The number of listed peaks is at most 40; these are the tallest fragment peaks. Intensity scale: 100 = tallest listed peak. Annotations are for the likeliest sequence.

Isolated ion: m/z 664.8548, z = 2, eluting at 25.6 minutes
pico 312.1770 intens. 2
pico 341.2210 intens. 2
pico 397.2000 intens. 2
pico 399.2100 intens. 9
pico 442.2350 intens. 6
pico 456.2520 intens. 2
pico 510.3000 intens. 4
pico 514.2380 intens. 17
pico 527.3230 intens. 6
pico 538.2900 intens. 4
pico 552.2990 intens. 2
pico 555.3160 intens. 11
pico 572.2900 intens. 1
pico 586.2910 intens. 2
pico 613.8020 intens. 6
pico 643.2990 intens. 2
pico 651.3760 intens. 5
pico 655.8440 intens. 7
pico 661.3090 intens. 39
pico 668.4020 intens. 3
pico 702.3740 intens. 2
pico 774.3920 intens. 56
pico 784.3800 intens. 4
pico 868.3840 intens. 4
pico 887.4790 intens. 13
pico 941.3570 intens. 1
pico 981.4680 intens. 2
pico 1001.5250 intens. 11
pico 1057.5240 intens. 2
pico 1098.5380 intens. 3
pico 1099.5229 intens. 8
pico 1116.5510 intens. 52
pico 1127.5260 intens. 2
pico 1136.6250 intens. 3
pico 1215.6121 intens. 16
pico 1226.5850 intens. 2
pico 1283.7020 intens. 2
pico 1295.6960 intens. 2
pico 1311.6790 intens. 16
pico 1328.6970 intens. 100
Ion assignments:
312.18,y2 +HR
399.21,y3 +S
514.24,y4 +D
661.31,y5 +F
774.39,y6 +L
887.48,y7 +L
1001.53,y8 +N
1116.55,y9 +D
1215.61,y10 +V
442.24,b4
555.32,b5 +L
668.40,b6 +L
643.30,y5-H2O
1098.54,y9-H2O
1099.52,y9-NH3
538.29,b5-NH3
651.38,b6-NH3
527.32,a5
655.84,parent-H2O²⁺
1328.70,parent
341.22,NLL internal
Ranking:
  IVDNLLFDSHR - almost certain
Formula: C59H93N17O18
Calculated monoisotopic mass: 1327.6884 Da
Precursor error: +5.0 ppm
Share of listed intensity explained: 86%
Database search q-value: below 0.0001
Stretches of unproven order: H10-R11

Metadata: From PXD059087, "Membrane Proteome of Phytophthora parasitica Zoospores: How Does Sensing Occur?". The sample was prepared from Phytophthora nicotianae. Conditions of this sample: material: zoospore flagella membrane fraction; time: zoospore stage; medium: V8 liquid medium, then 2% water agar for 7 days, zoospores released in water; extract: membrane-enriched (Mem-PER), SDS-PAGE gel band in-gel tryptic digest. Proteins were subjected to digestion with trypsin. The spectra were recorded on timsTOF Pro.